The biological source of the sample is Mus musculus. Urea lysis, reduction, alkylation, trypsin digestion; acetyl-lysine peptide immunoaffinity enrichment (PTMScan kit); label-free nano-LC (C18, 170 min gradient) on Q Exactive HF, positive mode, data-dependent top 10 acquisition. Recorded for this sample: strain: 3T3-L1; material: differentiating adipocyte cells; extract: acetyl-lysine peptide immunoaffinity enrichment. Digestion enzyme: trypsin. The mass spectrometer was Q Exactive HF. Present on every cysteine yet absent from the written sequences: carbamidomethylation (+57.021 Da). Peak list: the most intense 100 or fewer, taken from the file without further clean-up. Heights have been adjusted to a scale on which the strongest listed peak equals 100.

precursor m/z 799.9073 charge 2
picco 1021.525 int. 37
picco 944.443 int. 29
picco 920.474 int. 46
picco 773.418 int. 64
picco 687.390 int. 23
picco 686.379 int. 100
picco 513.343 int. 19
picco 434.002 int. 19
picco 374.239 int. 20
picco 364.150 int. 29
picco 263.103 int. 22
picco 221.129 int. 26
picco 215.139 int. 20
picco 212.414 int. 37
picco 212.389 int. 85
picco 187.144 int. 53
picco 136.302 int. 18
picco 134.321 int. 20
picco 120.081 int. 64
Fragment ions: 686.379 y6+; 120.081 Imm-F; 773.418 y7+; 187.144 a2+; 920.474 y8+; 1021.525 y9+; 364.150 int TFD; 263.103 int FD; 215.139 b2+; 374.239 y3+
Sequence: LTFDTTFSPNTGK[Acetyl]K
Assignment confidence: 0.85
Next best: other [0.15]
Modified residues: acetylation on K13
Elemental formula: C72H111N17O24
Monoisotopic mass: 1597.7988 Da
Precursor mass error: +0.8 ppm
Matched intensity: 62%
Backbone bonds with an ion: 6 of 13
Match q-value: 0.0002
Source protein: Non-selective voltage-gated ion channel VDAC2 (Vdac2, Q60930)
Order not fixed by the main ion series: L1-T2, F3-T5, P9-T11, G12-K14